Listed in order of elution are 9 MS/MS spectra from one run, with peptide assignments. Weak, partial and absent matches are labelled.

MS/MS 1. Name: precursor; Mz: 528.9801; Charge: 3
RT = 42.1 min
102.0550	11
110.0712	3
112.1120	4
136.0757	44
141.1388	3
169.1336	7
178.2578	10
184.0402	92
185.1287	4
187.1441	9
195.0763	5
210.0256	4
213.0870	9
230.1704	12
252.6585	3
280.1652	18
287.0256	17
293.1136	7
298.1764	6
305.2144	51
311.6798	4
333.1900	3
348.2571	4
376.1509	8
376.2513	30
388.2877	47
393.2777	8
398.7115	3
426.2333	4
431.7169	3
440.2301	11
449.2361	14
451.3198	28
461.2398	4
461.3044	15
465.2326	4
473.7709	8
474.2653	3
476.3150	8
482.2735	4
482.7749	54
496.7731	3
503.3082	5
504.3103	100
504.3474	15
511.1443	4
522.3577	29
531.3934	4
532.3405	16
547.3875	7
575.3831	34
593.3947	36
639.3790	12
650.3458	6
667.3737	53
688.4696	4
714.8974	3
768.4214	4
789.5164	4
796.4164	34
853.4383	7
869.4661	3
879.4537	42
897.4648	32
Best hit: unassigned
Precursor neutral mass: 1583.918 Da

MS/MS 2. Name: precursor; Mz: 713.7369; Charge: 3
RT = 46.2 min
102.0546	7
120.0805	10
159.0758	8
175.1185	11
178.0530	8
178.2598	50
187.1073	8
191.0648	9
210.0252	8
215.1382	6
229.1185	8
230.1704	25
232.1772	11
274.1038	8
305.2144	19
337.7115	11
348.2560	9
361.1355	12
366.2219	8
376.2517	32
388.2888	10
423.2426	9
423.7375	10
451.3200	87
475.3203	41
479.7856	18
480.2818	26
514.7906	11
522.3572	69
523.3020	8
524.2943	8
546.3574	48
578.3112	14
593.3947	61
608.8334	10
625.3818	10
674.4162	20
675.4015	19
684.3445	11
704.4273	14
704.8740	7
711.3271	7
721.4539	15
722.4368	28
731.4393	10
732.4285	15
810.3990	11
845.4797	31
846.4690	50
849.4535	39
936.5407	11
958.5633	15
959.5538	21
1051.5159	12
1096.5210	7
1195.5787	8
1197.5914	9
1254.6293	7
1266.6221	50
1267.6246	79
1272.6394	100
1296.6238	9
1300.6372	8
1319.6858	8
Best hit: (+304.21)-AVAQGNLSSADVQ(+0.98)AAK(+304.21)
P(correct): 65%
Other possibilities: (+304.21)-AVAQGN(+0.98)LSSADVQAAK(+304.21), 15%
Too few site-determining ions to place the modification firmly.
Precursor neutral mass: 2138.189 Da
Assignments (top candidate): 451.3200 (y1 +K(+304.21)); 522.3572 (y2 +A); 593.3947 (y3 +A); 722.4368 (y4 +Q(+0.98)); 936.5407 (y6 +DV); 376.2517 (b1 +(+304.21)-A); 475.3203 (b2 +V); 546.3574 (b3 +A); 674.4162 (b4 +Q); 731.4393 (b5 +G); 845.4797 (b6 +N); 958.5633 (b7 +L); 704.4273 (y4-H2O); 348.2560 (a1); 274.1038 (int. SAD); 361.1355 (int. SSAD); 305.2144 (cleaved tag)

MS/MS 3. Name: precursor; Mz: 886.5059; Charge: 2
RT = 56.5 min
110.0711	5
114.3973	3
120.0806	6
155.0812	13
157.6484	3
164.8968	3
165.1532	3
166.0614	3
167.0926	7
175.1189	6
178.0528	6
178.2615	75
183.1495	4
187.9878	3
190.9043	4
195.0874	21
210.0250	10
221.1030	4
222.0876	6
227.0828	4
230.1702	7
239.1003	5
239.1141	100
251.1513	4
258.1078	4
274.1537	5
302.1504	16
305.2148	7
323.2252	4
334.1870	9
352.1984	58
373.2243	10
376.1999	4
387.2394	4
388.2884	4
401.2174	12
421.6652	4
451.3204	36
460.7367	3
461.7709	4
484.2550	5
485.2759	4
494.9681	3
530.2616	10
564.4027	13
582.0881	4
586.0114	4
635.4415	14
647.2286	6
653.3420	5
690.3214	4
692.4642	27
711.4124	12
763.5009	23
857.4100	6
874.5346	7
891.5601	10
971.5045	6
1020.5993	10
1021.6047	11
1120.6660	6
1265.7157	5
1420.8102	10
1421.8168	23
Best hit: THLPGFVEQAGALK(+304.21)
P(correct): 99%
Chemical formula: C75[13C]7H131N19[15N]2O22
Cleavages seen: 10 of 13
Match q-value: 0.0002
Protein: Peroxiredoxin-5, mitochondrial (Prdx5, P99029)
Precursor neutral mass: 1770.997 Da
Assignments: 451.3204 (y1 +K(+304.21)); 564.4027 (y2 +L); 635.4415 (y3 +A); 692.4642 (y4 +G); 763.5009 (y5 +A); 891.5601 (y6 +Q); 1020.5993 (y7 +E); 1420.8102 (y11); 239.1141 (b2 +TH); 352.1984 (b3 +L); 653.3420 (b6 +PGF); 874.5346 (y6-NH3); 221.1030 (b2-H2O); 334.1870 (b3-H2O); 155.0812 (int. PG); 251.1513 (int. HL); 258.1078 (int. EQ); 302.1504 (int. PGF); 401.2174 (int. PGFV); 530.2616 (int. PGFVE); 110.0711 (imm(H)); 120.0806 (imm(F)); 305.2148 (cleaved tag); 1021.6047 (y7 M+1)

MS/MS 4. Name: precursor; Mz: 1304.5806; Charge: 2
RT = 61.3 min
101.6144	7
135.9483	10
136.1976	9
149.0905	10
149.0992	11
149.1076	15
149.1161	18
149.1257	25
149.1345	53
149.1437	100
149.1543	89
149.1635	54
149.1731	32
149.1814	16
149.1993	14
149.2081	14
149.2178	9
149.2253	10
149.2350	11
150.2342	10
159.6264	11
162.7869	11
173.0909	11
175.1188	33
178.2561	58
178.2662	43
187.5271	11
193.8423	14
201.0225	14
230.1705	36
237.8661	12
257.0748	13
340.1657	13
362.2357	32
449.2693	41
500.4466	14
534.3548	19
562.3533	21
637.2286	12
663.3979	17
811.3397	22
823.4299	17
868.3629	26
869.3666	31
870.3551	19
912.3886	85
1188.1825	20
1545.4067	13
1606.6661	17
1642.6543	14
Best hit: (+304.21)-GSITC(+57.02)TYYGWSDTPSC(+57.02)YER picked at isotope +1
P(correct): 90%
Chemical formula: C107[13C]7H164N26[15N]2O38S2
Cleavages seen: 8 of 18
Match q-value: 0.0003
Protein: Complement factor H (Cfh, P06909)
Precursor neutral mass: 2607.147 Da (M+1 peak)
Assignments: 175.1188 (y1 +R); 811.3397 (y6); 912.3886 (y7 +T); 362.2357 (b1 +(+304.21)-G); 449.2693 (b2 +S); 562.3533 (b3 +I); 663.3979 (b4 +T); 823.4299 (b5 +C(+57.02)); 534.3548 (a3); 637.2286 (int. PSC(+57.02)YE)

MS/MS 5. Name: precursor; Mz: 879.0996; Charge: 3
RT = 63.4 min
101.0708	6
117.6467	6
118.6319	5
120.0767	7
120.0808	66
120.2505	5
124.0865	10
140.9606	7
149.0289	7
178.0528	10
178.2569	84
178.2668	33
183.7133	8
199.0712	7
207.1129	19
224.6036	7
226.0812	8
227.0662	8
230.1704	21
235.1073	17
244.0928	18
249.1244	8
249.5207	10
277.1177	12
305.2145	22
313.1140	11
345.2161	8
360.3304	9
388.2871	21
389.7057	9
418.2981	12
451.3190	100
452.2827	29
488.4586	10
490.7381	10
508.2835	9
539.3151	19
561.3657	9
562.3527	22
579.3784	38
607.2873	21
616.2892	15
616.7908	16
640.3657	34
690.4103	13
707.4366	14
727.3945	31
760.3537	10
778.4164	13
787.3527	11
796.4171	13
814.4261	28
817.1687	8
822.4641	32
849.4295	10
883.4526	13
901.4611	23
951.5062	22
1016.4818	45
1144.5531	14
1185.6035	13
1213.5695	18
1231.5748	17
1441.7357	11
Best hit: (+304.21)-FSTSSSDQSFASFEDQQK(+304.21) picked at isotope +1
P(correct): 99%
Chemical formula: C102[13C]14H174N24[15N]4O41
Cleavages seen: 15 of 17
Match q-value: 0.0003
Protein: Cardiac-enriched FHL2-interacting protein (CEFIP, D3Z1D3)
Precursor neutral mass: 2634.277 Da (M+1 peak)
Assignments: 451.3190 (y1 +K(+304.21)); 579.3784 (y2 +Q); 707.4366 (y3 +Q); 822.4641 (y4 +D); 951.5062 (y5 +E); 1185.6035 (y7 +SF); 452.2827 (b1 +(+304.21)-F); 539.3151 (b2 +S); 640.3657 (b3 +T); 727.3945 (b4 +S); 814.4261 (b5 +S); 901.4611 (b6 +S); 1016.4818 (b7 +D); 1144.5531 (b8 +Q); 1231.5748 (b9 +S); 561.3657 (y2-H2O); 562.3527 (y2-NH3); 690.4103 (y3-NH3); 796.4171 (b5-H2O); 883.4526 (b6-H2O); 1213.5695 (b9-H2O); 207.1129 (int. SF-CO); 235.1073 (int. SF); 244.0928 (int. DQ); 249.1244 (int. FE-CO); 277.1177 (int. FE); 101.0708 (imm(Q)); 120.0808 (imm(F)); 305.2145 (cleaved tag)

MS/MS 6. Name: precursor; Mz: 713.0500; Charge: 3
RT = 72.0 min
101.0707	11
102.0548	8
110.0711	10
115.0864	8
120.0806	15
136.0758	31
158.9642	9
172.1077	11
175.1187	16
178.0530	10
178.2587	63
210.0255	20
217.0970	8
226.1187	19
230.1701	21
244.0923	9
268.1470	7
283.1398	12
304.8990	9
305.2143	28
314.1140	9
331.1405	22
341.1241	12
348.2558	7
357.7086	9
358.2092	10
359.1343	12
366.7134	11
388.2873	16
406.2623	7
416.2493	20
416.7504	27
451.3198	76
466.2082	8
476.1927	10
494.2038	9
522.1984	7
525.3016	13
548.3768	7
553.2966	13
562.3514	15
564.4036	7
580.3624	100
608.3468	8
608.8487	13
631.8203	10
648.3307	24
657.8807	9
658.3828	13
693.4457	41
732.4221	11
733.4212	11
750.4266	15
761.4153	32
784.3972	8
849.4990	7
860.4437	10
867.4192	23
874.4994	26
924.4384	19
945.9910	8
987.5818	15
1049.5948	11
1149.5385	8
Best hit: (+304.21)-TM(+15.99)QGEGPQLLLSEAVSR picked at isotope +1
P(correct): 99%
Chemical formula: C84[13C]7H155N23[15N]2O31S
Cleavages seen: 9 of 16
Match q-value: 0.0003
Protein: Large proline-rich protein BAG6 (Bag6, Q9Z1R2)
Precursor neutral mass: 2136.128 Da (M+1 peak)
Assignments: 175.1187 (y1 +R); 648.3307 (y6); 761.4153 (y7 +L); 874.4994 (y8 +L); 987.5818 (y9 +L); 406.2623 (b1 +(+304.21)-T); 553.2966 (b2 +M(+15.99)); 867.4192 (b5 +QGE); 924.4384 (b6 +G); 172.1077 (y3-H2O++); 860.4437 (b6-CH4SO); 525.3016 (a2); 101.0707 (imm(Q)); 102.0548 (imm(E)); 305.2143 (cleaved tag)

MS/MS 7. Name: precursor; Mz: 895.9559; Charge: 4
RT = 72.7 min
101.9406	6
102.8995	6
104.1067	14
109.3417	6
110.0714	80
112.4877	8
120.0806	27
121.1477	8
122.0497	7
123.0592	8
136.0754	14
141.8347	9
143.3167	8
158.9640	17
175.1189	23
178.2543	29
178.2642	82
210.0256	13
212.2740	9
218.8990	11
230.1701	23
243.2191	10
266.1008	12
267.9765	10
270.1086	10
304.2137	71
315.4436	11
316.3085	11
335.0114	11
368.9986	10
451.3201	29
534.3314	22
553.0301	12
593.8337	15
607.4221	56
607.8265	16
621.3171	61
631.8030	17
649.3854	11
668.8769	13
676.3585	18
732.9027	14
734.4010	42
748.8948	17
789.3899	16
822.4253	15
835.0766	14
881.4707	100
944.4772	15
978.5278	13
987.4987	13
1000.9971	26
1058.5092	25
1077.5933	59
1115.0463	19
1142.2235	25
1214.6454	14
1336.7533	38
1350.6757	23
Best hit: (+304.21)-SNDLFPVHHLDNNEFC(+57.02)PGDFVVDK(+304.21)R picked at isotope +1
P(correct): 99%
Chemical formula: C147[13C]14H241N39[15N]4O47S
Cleavages seen: 15 of 24
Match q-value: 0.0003
Protein: (E3-independent) E2 ubiquitin-conjugating enzyme UBE2O (Ube2o, Q6ZPJ3)
Precursor neutral mass: 3579.794 Da (M+1 peak)
Assignments: 175.1189 (y1 +R); 607.4221 (y2 +K(+304.21)); 304.2137 (y2++); 534.3314 (y6++); 1336.7533 (y9 +PGD); 668.8769 (y9++); 748.8948 (y10++ +C(+57.02)); 822.4253 (y11++ +F); 1000.9971 (y14++ +NNE); 1058.5092 (y15++ +D); 1115.0463 (y16++ +L); 789.3899 (y17+++ +H); 835.0766 (y18+++ +H); 621.3171 (b3 +(+304.21)-SND); 734.4010 (b4 +L); 881.4707 (b5 +F); 978.5278 (b6 +P); 1077.5933 (b7 +V); 1214.6454 (b8 +H); 607.8265 (b8++); 676.3585 (b9++ +H); 732.9027 (b10++ +L); 270.1086 (int. PGD); 110.0714 (imm(H)); 120.0806 (imm(F))

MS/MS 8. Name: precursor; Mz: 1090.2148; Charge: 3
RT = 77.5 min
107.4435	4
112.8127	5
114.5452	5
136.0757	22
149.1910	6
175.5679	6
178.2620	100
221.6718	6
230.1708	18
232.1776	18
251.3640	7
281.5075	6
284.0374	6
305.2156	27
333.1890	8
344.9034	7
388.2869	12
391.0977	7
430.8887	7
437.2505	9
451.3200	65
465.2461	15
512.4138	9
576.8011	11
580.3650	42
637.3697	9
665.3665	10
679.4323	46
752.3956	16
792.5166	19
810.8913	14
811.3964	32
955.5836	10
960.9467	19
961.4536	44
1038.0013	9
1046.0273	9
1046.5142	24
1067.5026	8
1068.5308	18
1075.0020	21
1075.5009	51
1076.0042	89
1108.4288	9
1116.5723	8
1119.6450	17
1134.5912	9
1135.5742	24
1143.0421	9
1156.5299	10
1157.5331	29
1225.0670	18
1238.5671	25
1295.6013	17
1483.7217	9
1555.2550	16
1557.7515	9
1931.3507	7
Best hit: (+304.21)-C(+57.02)SLSWGRPQEDGGADIDYYIVEK(+304.21) picked at isotope +2
P(correct): 95%
Chemical formula: C132[13C]14H222N32[15N]4O46S
Cleavages seen: 11 of 22
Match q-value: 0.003
Protein: Titin (Ttn, A2ASS6)
Precursor neutral mass: 3267.623 Da (M+2 peak)
Assignments: 451.3200 (y1 +K(+304.21)); 580.3650 (y2 +E); 679.4323 (y3 +V); 792.5166 (y4 +I); 955.5836 (y5 +Y); 465.2461 (b1 +(+304.21)-C(+57.02)); 665.3665 (b3 +SL); 752.3956 (b4 +S); 810.8913 (b11++); 960.9467 (b15++); 1075.0020 (b17++ +ID); 1156.5299 (b18++ +Y); 437.2505 (a1); 637.3697 (a3); 136.0757 (imm(Y)); 305.2156 (cleaved tag); 811.3964 (b11++ M+1); 961.4536 (b15++ M+1); 1075.5009 (b17++ M+1); 1076.0042 (b17++ M+2)

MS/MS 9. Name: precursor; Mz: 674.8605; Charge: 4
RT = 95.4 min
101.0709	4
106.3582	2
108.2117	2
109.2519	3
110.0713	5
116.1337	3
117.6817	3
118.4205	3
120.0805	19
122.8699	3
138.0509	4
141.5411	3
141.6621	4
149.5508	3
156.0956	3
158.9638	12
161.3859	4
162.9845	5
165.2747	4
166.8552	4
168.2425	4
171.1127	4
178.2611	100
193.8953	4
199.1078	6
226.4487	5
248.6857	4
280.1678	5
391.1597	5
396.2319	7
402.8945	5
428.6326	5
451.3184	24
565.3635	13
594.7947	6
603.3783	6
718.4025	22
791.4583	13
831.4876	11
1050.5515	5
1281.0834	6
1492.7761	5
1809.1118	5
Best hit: (+304.21)-NIADLMTQAGVEELDPENK(+304.21) picked at isotope +1
P(correct): 90%
Chemical formula: C103[13C]14H193N25[15N]4O40S
Cleavages seen: 6 of 18
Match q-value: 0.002
Protein: Heat shock factor-binding protein 1 (Hsbp1, Q9CQZ1)
Precursor neutral mass: 2695.413 Da (M+1 peak)
Assignments: 451.3184 (y1 +K(+304.21)); 565.3635 (y2 +N); 791.4583 (y4 +PE); 396.2319 (y4++); 603.3783 (b3 +(+304.21)-NIA); 718.4025 (b4 +D); 831.4876 (b5 +L); 101.0709 (imm(Q))

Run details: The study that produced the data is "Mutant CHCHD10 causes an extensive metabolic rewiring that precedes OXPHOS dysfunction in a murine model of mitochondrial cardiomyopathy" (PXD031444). The sample derives from Mus musculus. Experimental condition: material: heart. The protease here was trypsin. These are HCD spectra acquired on Orbitrap Fusion Lumos.